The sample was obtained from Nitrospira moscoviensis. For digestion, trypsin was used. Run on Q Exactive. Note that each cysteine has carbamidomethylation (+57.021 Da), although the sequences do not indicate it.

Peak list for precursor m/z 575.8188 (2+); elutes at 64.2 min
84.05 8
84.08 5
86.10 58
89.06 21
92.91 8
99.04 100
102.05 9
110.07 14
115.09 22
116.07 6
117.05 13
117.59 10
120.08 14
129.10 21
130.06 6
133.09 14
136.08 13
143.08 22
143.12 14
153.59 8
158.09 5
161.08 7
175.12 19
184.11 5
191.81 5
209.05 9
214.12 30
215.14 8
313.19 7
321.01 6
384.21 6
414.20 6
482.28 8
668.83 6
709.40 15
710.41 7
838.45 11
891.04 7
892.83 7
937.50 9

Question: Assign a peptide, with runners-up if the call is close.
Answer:
1) [Carbamyl]-VAVENILGHR (fairly high, 85%)

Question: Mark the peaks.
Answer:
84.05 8 imm E-18
84.08 5 none
86.10 58 imm L/I
89.06 21 none
92.91 8 none
99.04 100 none
102.05 9 imm E
110.07 14 imm H
115.09 22 a1
116.07 6 none
117.05 13 none
117.59 10 none
120.08 14 none
129.10 21 none
130.06 6 none
133.09 14 none
136.08 13 none
143.08 22 b1
143.12 14 none
153.59 8 none
158.09 5 y1-17
161.08 7 none
175.12 19 y1
184.11 5 none
191.81 5 none
209.05 9 none
214.12 30 b2
215.14 8 none
313.19 7 b3
321.01 6 none
384.21 6 none
414.20 6 none
482.28 8 y4
668.83 6 none
709.40 15 none
710.41 7 none
838.45 11 y7
891.04 7 none
892.83 7 none
937.50 9 none

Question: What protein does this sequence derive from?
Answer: Dihydrolipoyl dehydrogenase (lpd, A0A0K2GBB3), residues 326 to 335.

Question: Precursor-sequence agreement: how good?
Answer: Theoretical m/z 575.8200; mass error -2.1 ppm.

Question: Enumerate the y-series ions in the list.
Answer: y1, y4 and y7.